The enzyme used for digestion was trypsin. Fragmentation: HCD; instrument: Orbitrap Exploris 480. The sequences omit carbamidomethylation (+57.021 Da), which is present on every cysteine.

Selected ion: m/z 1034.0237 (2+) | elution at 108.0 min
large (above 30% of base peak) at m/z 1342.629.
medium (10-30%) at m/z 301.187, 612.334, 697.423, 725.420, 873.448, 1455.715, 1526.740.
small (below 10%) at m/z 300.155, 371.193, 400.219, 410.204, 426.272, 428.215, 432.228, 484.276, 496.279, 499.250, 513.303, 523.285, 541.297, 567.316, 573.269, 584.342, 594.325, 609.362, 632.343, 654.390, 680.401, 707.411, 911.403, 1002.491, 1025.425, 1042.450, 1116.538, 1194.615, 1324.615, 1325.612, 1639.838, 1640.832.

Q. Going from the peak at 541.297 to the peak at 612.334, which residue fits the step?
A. Gap 71.037: alanine (A), residue mass 71.037.

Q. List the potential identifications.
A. AGLGELALPENEPGSSIMPGK [almost certain]

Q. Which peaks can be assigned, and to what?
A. 300.155: internal-LGE, 301.187: y(3), 371.193: internal-GELA, 400.219: a(5), 410.204: b(5)-18, 428.215: b(5), 432.228: y(4), 513.303: a(6), 523.285: b(6)-18, 541.297: b(6), 573.269: internal-PGSSIM, 584.342: a(7), 594.325: b(7)-18, 612.334: b(7), 632.343: y(6), 697.423: a(8), 707.411: b(8)-18, 725.420: b(8), 873.448: y(9), 1002.491: y(10), 1116.538: y(11), 1324.615: y(13)-18, 1325.612: y(13)-17, 1342.629: y(13), 1455.715: y(14), 1526.740: y(15), 1639.838: y(16), 1640.832: y(16) isotope

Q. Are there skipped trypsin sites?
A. No missed cleavages.

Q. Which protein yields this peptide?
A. Fumarate hydratase class II (fumC, Q1MFT3, Rhizobium johnstonii), residues 304 to 324 (not unique: other genes encoding it, 1).

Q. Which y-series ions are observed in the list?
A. y3, y4, y6, y9, y10, y11, y13, y14, y15 and y16.